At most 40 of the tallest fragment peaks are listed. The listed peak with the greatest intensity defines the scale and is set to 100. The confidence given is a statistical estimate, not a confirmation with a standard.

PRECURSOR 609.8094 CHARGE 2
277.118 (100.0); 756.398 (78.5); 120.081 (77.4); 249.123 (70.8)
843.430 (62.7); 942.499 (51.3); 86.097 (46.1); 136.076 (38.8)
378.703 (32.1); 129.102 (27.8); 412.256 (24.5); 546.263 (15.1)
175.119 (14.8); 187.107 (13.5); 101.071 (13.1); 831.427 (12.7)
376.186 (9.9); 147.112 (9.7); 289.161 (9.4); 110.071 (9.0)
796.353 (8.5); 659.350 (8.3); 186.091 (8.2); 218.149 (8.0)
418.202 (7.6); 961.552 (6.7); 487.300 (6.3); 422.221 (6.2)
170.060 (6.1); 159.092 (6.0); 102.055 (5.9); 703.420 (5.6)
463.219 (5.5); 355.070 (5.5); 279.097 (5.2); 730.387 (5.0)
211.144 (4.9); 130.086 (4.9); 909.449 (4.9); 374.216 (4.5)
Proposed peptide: FEVSPLQENR
Est. probability: 0.99
Other contenders: none found
Mods: none
Calculated mass: 1217.6041 Da
Mass error: +0.2 ppm
Intensity explained: 75%
Bonds covered: 8 of 9
From protein: Probable alpha-L-glutamate ligase (SAMN05192540_1446, A0A1H4LWL2)
Peak identities: 175.119 [y1], 289.161 [y2], 418.202 [y3], 546.263 [y4], 659.350 [y5], 756.398 [y6], 378.703 [y6^2+], 843.430 [y7], 422.221 [y7^2+], 942.499 [y8], 277.118 [b2], 376.186 [b3], 463.219 [b4], 249.123 [a2], 187.107 [VS internal], 211.144 [PL internal], 86.097 [imm. L/I], 101.071 [imm. Q], 102.055 [imm. E], 120.081 [imm. F]

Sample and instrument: Sample species: Maribacter sp. MAR_2009_72. Sample conditions: strain: MAR_2009_72 (DSM 29384); material: cells; medium: HaHa_100V with 0.3 g/L casamino acids; treatment: galactose; dose: 2 g/L; time: harvest at OD600 0.25. Digestion enzyme: trypsin. Setup: Q Exactive HF, HCD.